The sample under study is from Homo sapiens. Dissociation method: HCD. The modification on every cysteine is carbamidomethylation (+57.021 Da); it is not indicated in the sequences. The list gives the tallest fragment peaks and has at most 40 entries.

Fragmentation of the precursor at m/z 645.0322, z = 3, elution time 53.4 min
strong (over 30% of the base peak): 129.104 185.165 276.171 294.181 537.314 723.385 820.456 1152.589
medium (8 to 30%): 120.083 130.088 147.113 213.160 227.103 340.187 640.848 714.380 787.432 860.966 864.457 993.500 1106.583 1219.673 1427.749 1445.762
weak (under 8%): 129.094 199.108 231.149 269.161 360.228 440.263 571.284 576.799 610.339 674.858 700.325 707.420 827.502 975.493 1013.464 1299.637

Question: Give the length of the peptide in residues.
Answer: It has 16 residues.

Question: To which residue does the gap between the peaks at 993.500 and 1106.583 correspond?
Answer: Difference 113.083, in line with leucine or isoleucine (L/I) (residue mass 113.084).

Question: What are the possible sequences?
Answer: VIFKPELLEGIREDFK - high

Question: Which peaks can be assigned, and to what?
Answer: y1 147.113; y2 294.181; y7 864.457; y8 993.500; y9 1106.583; y10 1219.673; y10++ 610.339; y11++ 674.858; y12 1445.762; y12++ 723.385; y13++ 787.432; y14++ 860.966; b2 213.160; b3 360.228; b7 827.502; b14++ 820.456; y1-NH3 130.088; y2-H2O 276.171; y8-H2O 975.493; y12-H2O 1427.749; y12-H2O++ 714.380; a2 185.165; internal PE-CO 199.108; internal PE 227.103; internal PEL 340.187; Imm-F 120.083